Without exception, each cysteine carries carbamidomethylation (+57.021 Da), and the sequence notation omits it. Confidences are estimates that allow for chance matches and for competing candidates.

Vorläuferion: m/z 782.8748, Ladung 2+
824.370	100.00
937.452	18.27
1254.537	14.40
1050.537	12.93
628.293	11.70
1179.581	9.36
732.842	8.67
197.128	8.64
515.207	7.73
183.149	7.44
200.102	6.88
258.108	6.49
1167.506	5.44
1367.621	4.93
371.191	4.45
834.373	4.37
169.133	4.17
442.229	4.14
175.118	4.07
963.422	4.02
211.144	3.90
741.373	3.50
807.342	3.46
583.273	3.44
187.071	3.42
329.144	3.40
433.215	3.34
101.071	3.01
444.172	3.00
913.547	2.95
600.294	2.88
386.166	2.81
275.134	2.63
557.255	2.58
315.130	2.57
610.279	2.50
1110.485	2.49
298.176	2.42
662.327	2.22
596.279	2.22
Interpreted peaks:
- 175.118: y1
- 433.215: y4
- 596.279: y5
- 824.370: y7
- 937.452: y8
- 1050.537: y9
- 1179.581: y10
- 187.071: b2
- 258.108: b3
- 386.166: b4
- 515.207: b5
- 628.293: b6
- 741.373: b7
- 807.342: y7-NH3
- 610.279: b6-H2O
- 600.294: a6
- 183.149: internal IP-CO
- 200.102: internal AQ
- 211.144: internal IP
- 315.130: internal DAQ
- 329.144: internal AQE
- 371.191: internal QEL
- 442.229: internal AQEL
- 444.172: internal DAQE
- 101.071: Imm-Q
Likeliest peptide: ADAQELIPMYGNSR
Probability correct: 99%
Lower-ranked matches: nothing close
Modified residues: none; Molecular formula: C66H105N19O23S; Error: -0.1 ppm; Explained intensity: 76%; Bond coverage: 9 of 13; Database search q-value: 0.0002; Source protein: Glutamyl-tRNA(Gln) amidotransferase subunit A, chloroplastic/mitochondrial (GATA, A0A176WIP2); Protein's organism: Marchantia polymorpha; Neutral mass: 1563.735 Da

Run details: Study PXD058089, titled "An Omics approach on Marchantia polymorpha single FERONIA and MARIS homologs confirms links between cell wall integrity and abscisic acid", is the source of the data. The analysed material came from Marchantia polymorpha. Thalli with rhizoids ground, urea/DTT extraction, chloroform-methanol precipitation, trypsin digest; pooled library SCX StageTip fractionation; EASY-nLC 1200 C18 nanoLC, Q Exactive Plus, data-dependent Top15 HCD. The sample: run type: fraction series; material: thallus with rhizoids; pooled conditions: Tak-1, Tak-2, Mpfer-1, Mpmri-1; extract: strong cation exchange fractionation; fraction: SCX fraction 5. Protein cleavage by trypsin. Fragmentation: HCD; instrument: Q Exactive Plus.